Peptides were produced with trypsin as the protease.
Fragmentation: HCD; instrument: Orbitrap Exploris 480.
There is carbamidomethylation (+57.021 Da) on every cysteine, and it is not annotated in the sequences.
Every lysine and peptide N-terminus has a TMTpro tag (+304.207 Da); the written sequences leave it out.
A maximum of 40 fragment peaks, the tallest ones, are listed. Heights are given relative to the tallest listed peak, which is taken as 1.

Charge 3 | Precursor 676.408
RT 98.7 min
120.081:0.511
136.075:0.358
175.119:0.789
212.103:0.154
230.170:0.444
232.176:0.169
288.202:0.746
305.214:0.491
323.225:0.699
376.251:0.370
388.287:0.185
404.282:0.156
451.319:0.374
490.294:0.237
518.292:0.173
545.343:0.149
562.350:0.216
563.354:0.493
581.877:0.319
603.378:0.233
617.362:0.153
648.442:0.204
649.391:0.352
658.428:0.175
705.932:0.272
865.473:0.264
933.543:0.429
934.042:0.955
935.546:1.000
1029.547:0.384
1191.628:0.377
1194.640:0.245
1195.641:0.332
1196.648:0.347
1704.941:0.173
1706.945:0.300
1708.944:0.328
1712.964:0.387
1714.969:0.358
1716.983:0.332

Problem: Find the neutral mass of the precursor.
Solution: It is 2026.202 Da, since (m/z − 1.00728) × 3 gives that value.

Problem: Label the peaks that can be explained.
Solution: 175.119 is y1, 288.202 is y2, 518.292 is y4, 617.362 is y5, 581.877 is y7^2, 376.251 is b1, 490.294 is b2, 603.378 is b3, 865.473 is b5, 649.391 is b6^2, 705.932 is b7^2, 120.081 is Imm-F, 305.214 is whole tag

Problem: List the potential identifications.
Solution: ANLFN[+0.9840]KLVTELR [firm, 98%]